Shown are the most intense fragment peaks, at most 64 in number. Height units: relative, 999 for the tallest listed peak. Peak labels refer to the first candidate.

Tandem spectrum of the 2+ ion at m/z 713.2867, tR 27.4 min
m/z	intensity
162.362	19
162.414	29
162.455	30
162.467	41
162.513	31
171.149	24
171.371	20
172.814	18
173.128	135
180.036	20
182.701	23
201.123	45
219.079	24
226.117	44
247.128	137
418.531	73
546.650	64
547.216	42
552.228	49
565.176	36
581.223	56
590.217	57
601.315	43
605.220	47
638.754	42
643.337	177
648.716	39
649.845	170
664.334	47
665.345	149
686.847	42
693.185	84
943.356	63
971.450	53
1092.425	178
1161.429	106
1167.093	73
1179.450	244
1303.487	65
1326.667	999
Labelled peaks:
247.128 y2 +LD
1092.425 b9
1179.450 b10 +S
590.217 b10²⁺
226.117 b2-H2O
943.356 b8-H2O
1161.429 b10-H2O
581.223 b10-H2O²⁺
Putative peptide: DKKDDDEDMSLD
P(correct): 60%
Measured neutral mass: 1424.559 Da

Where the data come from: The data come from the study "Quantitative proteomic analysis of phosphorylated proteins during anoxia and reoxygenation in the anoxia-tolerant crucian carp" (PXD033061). The sample under study is from Carassius carassius. Sample conditions: material: brain; extract: phosphopeptides (TiO2 enrichment). The protease here was trypsin. Data were collected on Q Exactive.